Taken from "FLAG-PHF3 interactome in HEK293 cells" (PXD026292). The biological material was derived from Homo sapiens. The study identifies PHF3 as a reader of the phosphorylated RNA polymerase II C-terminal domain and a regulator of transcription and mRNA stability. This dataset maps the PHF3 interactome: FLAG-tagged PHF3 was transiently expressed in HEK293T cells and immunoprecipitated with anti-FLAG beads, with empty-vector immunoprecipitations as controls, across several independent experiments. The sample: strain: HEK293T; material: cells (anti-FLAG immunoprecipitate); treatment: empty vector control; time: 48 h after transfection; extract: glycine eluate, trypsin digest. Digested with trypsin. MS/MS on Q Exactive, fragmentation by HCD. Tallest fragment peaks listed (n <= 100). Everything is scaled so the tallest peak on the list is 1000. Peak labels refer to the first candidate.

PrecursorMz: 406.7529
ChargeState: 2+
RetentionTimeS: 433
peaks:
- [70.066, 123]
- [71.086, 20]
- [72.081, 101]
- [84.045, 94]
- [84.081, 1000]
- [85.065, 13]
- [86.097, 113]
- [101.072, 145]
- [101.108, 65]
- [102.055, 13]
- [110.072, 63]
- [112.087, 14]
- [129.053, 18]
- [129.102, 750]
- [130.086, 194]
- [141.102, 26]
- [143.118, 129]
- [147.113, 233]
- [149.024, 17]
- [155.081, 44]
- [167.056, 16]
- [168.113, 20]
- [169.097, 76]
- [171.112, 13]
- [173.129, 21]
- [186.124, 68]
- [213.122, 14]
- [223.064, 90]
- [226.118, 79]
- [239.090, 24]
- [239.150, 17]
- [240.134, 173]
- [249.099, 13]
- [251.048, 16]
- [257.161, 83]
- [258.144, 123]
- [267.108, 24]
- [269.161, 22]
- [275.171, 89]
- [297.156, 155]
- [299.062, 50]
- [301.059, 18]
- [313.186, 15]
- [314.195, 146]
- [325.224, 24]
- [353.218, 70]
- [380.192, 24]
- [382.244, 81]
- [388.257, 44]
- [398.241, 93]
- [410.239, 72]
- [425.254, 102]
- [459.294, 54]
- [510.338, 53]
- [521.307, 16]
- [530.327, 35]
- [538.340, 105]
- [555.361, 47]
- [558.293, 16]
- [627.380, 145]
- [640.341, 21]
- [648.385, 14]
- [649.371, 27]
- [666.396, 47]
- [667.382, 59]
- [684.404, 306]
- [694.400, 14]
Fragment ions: 70.066 -> immonium P | 84.045 -> immonium Q-NH3 | 84.081 -> immonium K-NH3 | 86.097 -> immonium L/I | 101.072 -> immonium Q | 101.108 -> a1 | 129.102 -> y1-H2O | 130.086 -> y1-NH3 | 147.113 -> y1 | 168.113 -> b2-H2O | 169.097 -> b2-NH3 | 186.124 -> b2 | 226.118 -> GPA internal | 240.134 -> PAA internal | 257.161 -> y2-H2O | 258.144 -> y2-NH3 | 275.171 -> y2 | 297.156 -> GPAA internal | 313.186 -> AIQ internal | 314.195 -> y6++ | 353.218 -> PAAI internal | 388.257 -> y3 | 398.241 -> prec-NH3++ | 425.254 -> b5 | 459.294 -> y4 | 510.338 -> a6 | 521.307 -> b6-NH3 | 530.327 -> y5 | 538.340 -> b6 | 627.380 -> y6 | 648.385 -> b7-H2O | 649.371 -> b7-NH3 | 666.396 -> b7 | 667.382 -> y7-NH3 | 684.404 -> y7
Sequence: KGPAAIQK (99%)
Modifications: none
Chemical formula: C36H65N11O10
Monoisotopic mass: 811.4916 Da
Share of listed intensity explained: 82%
Cleavages seen: 7 of 7
Protein match: Keratin, type I cytoskeletal 9 (KRT9, P35527)
Taxon: Homo sapiens
Neutral mass: 811.491 Da